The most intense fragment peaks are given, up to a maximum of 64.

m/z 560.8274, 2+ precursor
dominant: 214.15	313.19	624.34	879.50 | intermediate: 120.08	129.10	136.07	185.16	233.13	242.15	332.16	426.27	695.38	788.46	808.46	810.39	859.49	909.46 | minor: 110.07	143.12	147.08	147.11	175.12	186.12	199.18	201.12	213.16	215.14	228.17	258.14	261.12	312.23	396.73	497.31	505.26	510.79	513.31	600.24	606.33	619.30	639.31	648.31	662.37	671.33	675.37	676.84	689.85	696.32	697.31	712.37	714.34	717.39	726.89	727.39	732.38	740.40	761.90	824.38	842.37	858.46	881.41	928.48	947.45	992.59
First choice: (cam)-ALALAPGPPTR, strong, 85%
Modified residues: carbamidomethylation on the N-terminus | Elemental formula: C50H85N15O14 | Calculated monoisotopic mass: 1119.6400 Da | Explained intensity: 47% | Bond coverage: 6 of 10 | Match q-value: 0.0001 | Taxon: Homo sapiens
Labelled peaks:
- y1, 175.12
- a2, 214.15
- b2, 242.15
- b3, 313.19
- b4, 426.27
- b5, 497.31
- y6-H2O, 606.33
- y6, 624.34
- y7, 695.38
- y8, 808.46
- y9, 879.50
- y10, 992.59

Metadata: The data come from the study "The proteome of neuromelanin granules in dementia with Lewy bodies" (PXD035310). Taxon: Homo sapiens. Protease: trypsin. For these measurements the instrument was Orbitrap Fusion Lumos and fragmentation was done by HCD.